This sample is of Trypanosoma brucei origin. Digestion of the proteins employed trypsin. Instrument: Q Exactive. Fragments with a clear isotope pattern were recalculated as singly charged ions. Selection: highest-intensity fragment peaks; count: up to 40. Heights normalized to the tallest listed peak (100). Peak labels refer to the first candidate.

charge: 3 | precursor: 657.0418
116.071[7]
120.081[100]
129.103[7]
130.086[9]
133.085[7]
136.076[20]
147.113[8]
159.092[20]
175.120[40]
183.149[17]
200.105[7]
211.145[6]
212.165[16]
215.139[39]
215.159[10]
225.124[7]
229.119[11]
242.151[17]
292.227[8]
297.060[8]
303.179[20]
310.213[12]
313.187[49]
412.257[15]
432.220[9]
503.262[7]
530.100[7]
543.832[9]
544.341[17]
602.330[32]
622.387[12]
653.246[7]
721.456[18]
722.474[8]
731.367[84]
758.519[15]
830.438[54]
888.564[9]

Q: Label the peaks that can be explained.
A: 175.120 y1; 303.179 y3; 432.220 y4; 602.330 y6; 731.367 y7; 830.438 y8; 242.151 b2; 313.187 b3; 412.257 b4; 622.387 b6; 721.456 b7; 225.124 b2-NH3; 183.149 internal-PL-CO; 200.105 internal-QA; 211.145 internal-PL; 229.119 internal-VE; 310.213 internal-VPL; 120.081 immonium F

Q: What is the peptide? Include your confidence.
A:
  IQAVPLVLGTFVEAVEAGR, probability 0.99